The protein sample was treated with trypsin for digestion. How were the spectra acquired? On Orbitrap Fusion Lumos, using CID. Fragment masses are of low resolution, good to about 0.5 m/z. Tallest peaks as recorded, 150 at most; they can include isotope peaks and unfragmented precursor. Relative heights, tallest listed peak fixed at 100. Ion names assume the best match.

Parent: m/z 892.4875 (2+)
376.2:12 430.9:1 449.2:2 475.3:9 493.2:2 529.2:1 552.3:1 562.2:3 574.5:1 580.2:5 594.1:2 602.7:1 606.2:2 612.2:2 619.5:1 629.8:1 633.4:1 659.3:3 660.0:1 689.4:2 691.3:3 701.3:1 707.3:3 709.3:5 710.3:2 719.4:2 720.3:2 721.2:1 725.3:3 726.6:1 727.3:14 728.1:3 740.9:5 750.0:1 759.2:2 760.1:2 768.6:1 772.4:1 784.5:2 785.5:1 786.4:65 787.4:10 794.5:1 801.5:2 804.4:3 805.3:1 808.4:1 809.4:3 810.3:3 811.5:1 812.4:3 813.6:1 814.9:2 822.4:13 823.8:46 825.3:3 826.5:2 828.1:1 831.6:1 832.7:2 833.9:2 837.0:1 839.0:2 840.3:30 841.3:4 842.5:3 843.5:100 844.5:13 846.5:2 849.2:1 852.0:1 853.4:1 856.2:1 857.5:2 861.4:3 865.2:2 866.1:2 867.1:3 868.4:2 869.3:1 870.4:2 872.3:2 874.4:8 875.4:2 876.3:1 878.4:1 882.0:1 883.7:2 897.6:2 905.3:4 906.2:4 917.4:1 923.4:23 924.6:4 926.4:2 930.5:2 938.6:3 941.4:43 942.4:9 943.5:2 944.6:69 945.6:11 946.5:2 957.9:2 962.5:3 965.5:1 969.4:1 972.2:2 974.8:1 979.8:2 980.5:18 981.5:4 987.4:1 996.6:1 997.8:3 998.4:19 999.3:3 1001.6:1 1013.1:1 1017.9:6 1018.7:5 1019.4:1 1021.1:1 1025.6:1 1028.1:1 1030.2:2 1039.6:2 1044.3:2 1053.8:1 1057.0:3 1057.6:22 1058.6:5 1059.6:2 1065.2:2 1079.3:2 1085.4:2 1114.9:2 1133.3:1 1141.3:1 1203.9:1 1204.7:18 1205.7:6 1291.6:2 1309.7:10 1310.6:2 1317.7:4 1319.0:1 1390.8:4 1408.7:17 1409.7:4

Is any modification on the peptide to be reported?
Modified: yes (a TMT 6/10/11-plex tag on K14).

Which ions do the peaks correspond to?
y1 376.2
y2 475.3
b5-18 562.2
b5 580.2
b6-18 709.3
b6-18 isotope 710.3
b6 727.3
b6 isotope 728.1
y11^2+ 740.9
y12^2+ 784.5
y5 786.4
y5 isotope 787.4
a7 812.4
b7-18 822.4
b7 840.3
b7 isotope 841.3
y6 843.5
y6 isotope 844.5
b8-18 923.4
b8-18 isotope 924.6
b8 941.4
b8 isotope 942.4
y7 944.6
y7 isotope 945.6
b9-18 980.5
b9-18 isotope 981.5
b9 998.4
b9 isotope 999.3
y8 1057.6
y8 isotope 1058.6
y9 1204.7
y9 isotope 1205.7
b12-18 1291.6
b12 1309.7
b12 isotope 1310.6
y10 1317.7
b13 1408.7
b13 isotope 1409.7

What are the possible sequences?
DTSYLFITGPDVVK(+229.16) (confident)

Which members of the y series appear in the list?
y1, y2, y5, y6, y7, y8, y9, y10, y11 and y12.

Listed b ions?
b5, b6, b7, b8, b9, b12 and b13.

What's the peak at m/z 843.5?
For m/z 843.5, the assignment is y6: the last 6 residues (GPDVVK), charge 1+.

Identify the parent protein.
Propionyl-CoA carboxylase beta chain, mitochondrial (PCCB, P05166), residues 219 to 232.